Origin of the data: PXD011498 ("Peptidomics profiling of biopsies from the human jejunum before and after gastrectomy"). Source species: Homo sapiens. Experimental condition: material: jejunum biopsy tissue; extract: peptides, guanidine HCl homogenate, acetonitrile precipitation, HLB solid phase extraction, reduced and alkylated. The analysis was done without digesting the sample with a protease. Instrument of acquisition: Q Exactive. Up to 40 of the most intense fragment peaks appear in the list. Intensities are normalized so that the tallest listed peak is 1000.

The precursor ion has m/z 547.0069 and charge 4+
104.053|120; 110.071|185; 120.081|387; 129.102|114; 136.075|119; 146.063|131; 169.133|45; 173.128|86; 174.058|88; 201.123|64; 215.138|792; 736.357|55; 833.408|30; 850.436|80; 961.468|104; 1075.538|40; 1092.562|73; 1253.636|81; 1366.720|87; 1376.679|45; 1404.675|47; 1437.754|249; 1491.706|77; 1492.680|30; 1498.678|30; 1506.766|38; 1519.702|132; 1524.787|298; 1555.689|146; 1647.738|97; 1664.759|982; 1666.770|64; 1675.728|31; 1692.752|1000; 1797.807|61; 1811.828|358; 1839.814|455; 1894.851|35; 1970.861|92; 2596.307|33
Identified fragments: 215.138 y2 +PV, 174.058 b1 +[Acetyl]-M, 1498.678 b12, 1555.689 b13 +G, 1692.752 b14 +H, 1839.814 b15 +F, 1970.861 b16 +M, 1664.759 y14-NH3, 1675.728 b14-NH3, 146.063 a1, 1811.828 a15, 104.053 immonium M, 110.071 immonium H, 120.081 immonium F
Assignment: [Acetyl]-MDSKHQC[Carbamidomethyl]VKLNDGHFMPV (highly likely)
Modifications: acetylation on the N-terminus and carbamidomethylation on C7 | Monoisotopic mass: 2183.9915 Da | Error: +3.2 ppm | Explained intensity: 69% | Bond coverage: 6 of 17 | Source protein: Aldo-keto reductase family 1 member C3 (AKR1C3, P42330) | Organism: Homo sapiens | Neutral mass: 2183.998 Da | Residues whose order the peaks leave open: D2-D12, P17-V18